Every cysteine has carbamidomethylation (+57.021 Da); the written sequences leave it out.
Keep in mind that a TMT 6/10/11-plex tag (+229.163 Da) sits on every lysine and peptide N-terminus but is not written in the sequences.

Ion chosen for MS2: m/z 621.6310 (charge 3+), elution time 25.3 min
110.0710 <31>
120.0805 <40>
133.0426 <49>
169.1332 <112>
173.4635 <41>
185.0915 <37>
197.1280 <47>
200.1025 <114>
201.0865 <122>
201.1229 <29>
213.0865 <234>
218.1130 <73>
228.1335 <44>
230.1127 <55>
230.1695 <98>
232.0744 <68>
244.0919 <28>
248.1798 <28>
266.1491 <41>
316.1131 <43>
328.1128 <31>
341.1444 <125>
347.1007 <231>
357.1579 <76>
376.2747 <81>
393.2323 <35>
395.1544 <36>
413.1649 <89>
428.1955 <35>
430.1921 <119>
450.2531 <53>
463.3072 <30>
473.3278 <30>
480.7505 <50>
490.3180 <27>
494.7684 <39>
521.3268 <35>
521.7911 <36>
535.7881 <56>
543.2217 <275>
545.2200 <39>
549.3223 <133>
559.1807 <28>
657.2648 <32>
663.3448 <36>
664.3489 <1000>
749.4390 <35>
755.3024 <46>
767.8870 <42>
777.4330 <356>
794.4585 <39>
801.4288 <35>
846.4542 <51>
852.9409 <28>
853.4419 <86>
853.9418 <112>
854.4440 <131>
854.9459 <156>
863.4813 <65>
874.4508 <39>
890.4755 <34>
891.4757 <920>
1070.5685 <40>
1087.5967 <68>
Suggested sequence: YGVDINPVCADPDQA
Probability: 99%
Not ruled out: n/a
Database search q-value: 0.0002 | Protein's organism: Chaetomium thermophilum | Residues the ladder does not order: P7-V8, C9-A10, P12-D13, Q14-A15
Ions assigned: y2 = 218.1130 | y4 = 430.1921 | y5 = 545.2200 | b1 = 393.2323 | b2 = 450.2531 | b3 = 549.3223 | b4 = 664.3489 | b5 = 777.4330 | b6 = 891.4757 | b8 = 1087.5967 | y2-H2O = 200.1025 | y2-NH3 = 201.0865 | y3-NH3 = 316.1131 | y4-NH3 = 413.1649 | b6-NH3 = 874.4508 | b8-NH3 = 1070.5685 | a3 = 521.3268 | a5 = 749.4390 | a6 = 863.4813 | internal PV-CO = 169.1332 | internal DP-CO = 185.0915 | internal PV = 197.1280 | internal DP = 213.0865 | internal IN = 228.1335 | internal CA = 232.0744 | internal DQ = 244.0919 | internal DPD = 328.1128 | internal PDQ = 341.1444 | internal CAD = 347.1007 | internal PVC = 357.1579 | internal PVCA = 428.1955 | internal PVCAD = 543.2217 | Imm-C(cam) = 133.0426 | cleaved tag = 230.1695

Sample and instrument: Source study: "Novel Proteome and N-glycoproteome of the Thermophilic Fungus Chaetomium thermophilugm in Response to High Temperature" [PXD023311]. This one is from Thermochaetoides thermophila. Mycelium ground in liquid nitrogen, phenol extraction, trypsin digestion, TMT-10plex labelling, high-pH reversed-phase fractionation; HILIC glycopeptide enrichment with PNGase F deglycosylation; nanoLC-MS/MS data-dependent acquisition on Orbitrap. Sample details: strain: CGMCC 3.17990; material: mycelium; medium: CCM medium; time: 3 days growth; temperature: 30, 50 and 55 °C mixed in one TMT set; fraction: 3. The enzyme used for digestion was trypsin. MS2 spectra: HCD, acquired on Q Exactive Plus.